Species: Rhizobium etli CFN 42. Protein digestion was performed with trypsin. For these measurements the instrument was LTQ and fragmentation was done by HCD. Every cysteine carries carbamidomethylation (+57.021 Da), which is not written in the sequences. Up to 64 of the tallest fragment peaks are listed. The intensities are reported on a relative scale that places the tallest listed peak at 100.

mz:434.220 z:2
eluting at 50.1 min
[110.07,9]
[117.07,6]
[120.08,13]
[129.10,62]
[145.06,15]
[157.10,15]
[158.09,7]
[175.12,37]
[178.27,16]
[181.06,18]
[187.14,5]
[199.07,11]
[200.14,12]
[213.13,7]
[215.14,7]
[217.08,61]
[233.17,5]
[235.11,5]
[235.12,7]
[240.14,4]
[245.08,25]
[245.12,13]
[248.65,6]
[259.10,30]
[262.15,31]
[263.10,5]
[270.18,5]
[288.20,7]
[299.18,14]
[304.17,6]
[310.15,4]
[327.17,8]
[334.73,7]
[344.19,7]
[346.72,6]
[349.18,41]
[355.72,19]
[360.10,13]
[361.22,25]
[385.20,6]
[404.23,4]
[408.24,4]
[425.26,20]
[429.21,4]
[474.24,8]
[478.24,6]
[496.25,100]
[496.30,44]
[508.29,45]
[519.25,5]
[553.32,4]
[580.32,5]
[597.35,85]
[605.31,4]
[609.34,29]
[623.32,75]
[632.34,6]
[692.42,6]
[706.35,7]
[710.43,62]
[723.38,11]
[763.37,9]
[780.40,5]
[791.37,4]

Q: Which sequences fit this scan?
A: SGNIFSSR, near certain, 99%

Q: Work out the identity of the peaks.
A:
a2	117.07
immonium F	120.08
b2	145.06
y1-17	158.09
y1	175.12
y2-17	245.12
b3	259.10
y2	262.15
y3	349.18
y4-18	478.24
y4	496.25
b5	519.25
y5	609.34
y6-17	706.35
y6	723.38
y7-17	763.37
y7	780.40
Likely co-fragmented peptide: GVLTAHLR (2+), giving b2 157.10, b3 270.18, y2 288.20, y3 425.26, y4 496.30, y5 597.35, y6 710.43